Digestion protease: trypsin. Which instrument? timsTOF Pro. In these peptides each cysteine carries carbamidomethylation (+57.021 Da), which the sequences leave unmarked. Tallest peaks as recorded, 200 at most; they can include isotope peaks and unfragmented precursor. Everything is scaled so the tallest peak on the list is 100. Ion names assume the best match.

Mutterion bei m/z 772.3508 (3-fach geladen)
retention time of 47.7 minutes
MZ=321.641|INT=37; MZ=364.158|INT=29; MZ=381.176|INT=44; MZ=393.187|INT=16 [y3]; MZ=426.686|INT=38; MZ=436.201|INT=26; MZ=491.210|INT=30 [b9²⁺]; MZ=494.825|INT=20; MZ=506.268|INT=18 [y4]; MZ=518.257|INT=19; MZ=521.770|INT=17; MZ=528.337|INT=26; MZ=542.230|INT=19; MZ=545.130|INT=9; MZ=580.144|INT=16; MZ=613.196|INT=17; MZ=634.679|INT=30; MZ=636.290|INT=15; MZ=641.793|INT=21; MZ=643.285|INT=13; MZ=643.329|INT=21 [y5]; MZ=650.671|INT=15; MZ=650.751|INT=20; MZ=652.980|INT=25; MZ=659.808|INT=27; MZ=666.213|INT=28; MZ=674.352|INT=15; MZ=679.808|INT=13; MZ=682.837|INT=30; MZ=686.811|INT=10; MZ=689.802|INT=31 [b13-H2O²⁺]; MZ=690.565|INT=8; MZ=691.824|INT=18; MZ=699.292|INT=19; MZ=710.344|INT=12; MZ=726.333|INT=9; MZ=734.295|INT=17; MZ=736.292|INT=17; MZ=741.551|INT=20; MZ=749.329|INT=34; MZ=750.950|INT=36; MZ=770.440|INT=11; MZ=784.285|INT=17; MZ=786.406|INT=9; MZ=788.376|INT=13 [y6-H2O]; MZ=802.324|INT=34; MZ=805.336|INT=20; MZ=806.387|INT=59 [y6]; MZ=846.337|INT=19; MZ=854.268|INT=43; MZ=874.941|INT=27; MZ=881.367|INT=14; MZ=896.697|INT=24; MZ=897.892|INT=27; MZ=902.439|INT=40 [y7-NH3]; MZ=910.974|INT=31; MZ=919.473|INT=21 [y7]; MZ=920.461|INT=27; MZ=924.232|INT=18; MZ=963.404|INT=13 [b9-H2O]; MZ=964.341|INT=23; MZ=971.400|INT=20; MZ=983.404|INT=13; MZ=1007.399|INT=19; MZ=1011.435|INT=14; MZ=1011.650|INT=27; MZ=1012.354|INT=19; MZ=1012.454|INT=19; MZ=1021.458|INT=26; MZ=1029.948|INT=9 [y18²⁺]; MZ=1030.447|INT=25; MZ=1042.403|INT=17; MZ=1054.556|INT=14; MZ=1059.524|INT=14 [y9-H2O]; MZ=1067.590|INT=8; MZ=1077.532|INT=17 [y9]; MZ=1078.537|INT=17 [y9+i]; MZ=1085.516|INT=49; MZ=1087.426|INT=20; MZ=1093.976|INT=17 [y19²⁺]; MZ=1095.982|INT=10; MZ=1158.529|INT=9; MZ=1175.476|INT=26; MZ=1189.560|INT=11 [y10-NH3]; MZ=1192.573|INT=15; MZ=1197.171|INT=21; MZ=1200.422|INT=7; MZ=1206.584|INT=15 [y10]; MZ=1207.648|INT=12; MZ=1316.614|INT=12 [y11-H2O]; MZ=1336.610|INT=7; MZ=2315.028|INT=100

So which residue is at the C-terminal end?
Lysine (K)

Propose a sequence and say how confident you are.
- KQGSDGCFTQEGTLYHIDMK 99%

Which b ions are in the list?
b9.

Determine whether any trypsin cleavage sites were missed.
1 in total, after K1.